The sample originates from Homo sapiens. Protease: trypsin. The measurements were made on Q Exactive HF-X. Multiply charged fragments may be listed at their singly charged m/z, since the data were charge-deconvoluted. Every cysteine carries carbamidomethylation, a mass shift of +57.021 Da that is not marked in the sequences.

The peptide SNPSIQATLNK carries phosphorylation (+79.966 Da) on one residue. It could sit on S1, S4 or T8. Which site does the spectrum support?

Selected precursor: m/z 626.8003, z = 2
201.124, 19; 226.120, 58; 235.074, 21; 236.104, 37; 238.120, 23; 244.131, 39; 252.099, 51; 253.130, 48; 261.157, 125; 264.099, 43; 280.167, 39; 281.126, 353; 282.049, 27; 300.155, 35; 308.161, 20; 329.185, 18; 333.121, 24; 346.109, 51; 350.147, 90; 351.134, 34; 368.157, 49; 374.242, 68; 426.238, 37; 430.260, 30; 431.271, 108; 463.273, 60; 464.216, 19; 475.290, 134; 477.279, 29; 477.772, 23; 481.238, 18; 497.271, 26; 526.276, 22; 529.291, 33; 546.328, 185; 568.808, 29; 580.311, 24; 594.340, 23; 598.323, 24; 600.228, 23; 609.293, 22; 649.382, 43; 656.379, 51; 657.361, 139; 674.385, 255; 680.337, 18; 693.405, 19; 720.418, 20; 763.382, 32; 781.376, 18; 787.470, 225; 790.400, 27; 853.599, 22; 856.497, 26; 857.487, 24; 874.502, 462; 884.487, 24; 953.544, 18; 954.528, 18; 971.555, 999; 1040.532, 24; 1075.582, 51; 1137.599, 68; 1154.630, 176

On the basis of b2 at 282.049, y8 at 874.502 and y9 at 971.555, the site that fits is S1, not S4. The ion evidence from y6 at 674.385, y8 at 874.502 and y9 at 971.555 matches a modified S1 and not a modification on T8. The modification is on S1: S(ph)NPSIQATLNK.

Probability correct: 99%
Peak identities: 261.157 -> y2 | 374.242 -> y3 | 475.290 -> y4 | 546.328 -> y5 | 674.385 -> y6 | 787.470 -> y7 | 874.502 -> y8 | 971.555 -> y9 | 282.049 -> b2 | 244.131 -> y2-NH3 | 656.379 -> y6-H2O | 657.361 -> y6-NH3 | 329.185 -> y6-NH3++ | 856.497 -> y8-H2O | 953.544 -> y9-H2O | 954.528 -> y9-NH3 | 477.279 -> y9-H2O++ | 477.772 -> y9-NH3++ | 281.126 -> b3-H3PO4 | 368.157 -> b4-H3PO4 | 481.238 -> b5-H3PO4 | 680.337 -> b7-H3PO4 | 201.124 -> SI internal | 426.238 -> PSIQ internal | 497.271 -> PSIQA internal | 598.323 -> PSIQAT internal